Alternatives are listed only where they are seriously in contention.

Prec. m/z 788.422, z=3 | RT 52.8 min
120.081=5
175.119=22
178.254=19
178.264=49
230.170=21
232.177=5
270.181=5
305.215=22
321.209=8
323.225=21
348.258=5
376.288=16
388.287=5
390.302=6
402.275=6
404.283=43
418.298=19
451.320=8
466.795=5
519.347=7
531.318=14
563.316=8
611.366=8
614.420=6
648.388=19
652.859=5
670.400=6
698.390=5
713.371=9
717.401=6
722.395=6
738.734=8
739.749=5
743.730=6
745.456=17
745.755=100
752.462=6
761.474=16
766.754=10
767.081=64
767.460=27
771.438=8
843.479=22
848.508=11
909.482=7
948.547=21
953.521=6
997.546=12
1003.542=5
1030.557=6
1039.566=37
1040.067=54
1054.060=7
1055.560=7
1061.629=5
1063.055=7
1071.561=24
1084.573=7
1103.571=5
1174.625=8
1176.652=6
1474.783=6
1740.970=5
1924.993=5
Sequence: (tmtpro)-LTELSM(ox)QDEELM(ox)K(tmtpro)R
Probability correct: 0.90
Other possibilities: n/a
Modified residues: a TMTpro tag on the N-terminus, oxidation on M6, oxidation on M12 and a TMTpro tag on K13
Calculated monoisotopic mass: 2362.2369 Da
Cleavages seen: 7 of 13
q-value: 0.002
From protein: Mitochondrial import inner membrane translocase subunit Tim10 (Timm10, P62073)
Location: 69-82
Neutral mass: 2362.244 Da
Order not fixed by the main ion series: M6-D8, E9-K13
Interpreted peaks: 175.12 -> y1, 305.22 -> tag ion, 648.39 -> b3, 418.30 -> b1, 761.47 -> b4, 531.32 -> y6-CH4SO^2, 848.51 -> b5, 563.32 -> y6^2, 1174.63 -> b8-CH4SO, 519.35 -> b2, 390.30 -> a1, 1176.65 -> y7-CH4SO, 1061.63 -> y6-CH4SO

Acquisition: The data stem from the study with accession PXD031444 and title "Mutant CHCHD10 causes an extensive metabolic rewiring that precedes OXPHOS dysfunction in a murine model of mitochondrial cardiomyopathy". Sample: Mus musculus. Sample conditions: material: heart. Enzyme used for proteolysis: trypsin. Run on Orbitrap Fusion Lumos, fragmented with HCD.